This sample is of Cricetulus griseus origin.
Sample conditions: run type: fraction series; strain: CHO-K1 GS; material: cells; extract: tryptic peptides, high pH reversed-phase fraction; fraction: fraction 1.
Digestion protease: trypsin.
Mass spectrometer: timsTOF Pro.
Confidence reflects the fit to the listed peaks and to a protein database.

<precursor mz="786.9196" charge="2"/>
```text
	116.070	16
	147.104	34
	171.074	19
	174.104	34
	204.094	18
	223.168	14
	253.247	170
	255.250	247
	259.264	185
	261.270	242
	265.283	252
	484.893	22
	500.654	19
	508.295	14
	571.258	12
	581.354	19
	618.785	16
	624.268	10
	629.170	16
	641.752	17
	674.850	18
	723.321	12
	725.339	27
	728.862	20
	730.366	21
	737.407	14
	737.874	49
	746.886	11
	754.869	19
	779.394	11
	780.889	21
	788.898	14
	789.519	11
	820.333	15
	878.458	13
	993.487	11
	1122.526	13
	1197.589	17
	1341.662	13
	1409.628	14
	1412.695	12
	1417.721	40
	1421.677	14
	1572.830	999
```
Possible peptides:
- (tmtpro)-AEGQTSDEK(tmtpro) (0.90)
Formula: C53[13C]14H111N13[15N]4O25
Precursor mass error: -2.6 ppm
Bond coverage: 4 of 8
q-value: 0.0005
Neutral mass: 1571.825 Da
Order taken from the database: E2-S6
Explained peaks: 878.458 [b6] | 993.487 [b7] | 1122.526 [b8] | 1197.589 [y8] | 1572.830 [precursor]